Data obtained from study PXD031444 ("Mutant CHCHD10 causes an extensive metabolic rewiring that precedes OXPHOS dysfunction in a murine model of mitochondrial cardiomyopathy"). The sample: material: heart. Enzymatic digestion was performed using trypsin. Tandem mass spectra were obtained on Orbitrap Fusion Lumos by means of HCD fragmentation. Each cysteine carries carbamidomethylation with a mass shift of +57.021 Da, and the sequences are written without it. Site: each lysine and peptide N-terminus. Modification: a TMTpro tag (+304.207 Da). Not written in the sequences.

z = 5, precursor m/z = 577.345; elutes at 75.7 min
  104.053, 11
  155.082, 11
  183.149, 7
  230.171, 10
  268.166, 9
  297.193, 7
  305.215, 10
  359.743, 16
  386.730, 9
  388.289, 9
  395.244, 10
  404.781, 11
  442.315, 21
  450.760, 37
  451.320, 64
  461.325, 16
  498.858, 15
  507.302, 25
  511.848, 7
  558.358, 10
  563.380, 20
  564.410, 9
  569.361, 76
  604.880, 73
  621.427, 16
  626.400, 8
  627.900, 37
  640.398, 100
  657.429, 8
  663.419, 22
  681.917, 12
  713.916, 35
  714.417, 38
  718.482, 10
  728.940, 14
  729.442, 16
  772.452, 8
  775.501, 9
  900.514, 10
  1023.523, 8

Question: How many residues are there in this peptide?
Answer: It has 15 residues.

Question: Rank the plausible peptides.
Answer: KAITDAAM(ox)MAEELKK - 99%

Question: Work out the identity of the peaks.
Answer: 640.398 (b7 2+), 569.361 (b5 2+), 604.880 (b6 2+), 451.320 (y1), 714.417 (b8 2+ isotope), 627.900 (y5 2+), 713.916 (b8 2+), 663.419 (y6 2+), 442.315 (y2 2+), 563.380 (y4 2+), 461.325 (b3 2+), 729.442 (y7 2+ isotope), 498.858 (y3 2+), 728.940 (y7 2+), 404.781 (b2 2+), 104.053 (imm. M), 305.215 (intact tag), 511.848 (b4 2+)

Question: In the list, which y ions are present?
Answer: y1, y2, y3, y4, y5, y6 and y7.

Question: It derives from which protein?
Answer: Myosin-2 (Myh2, G3UW82), residues 1764 to 1778; it is shared, with other genes numbering 8.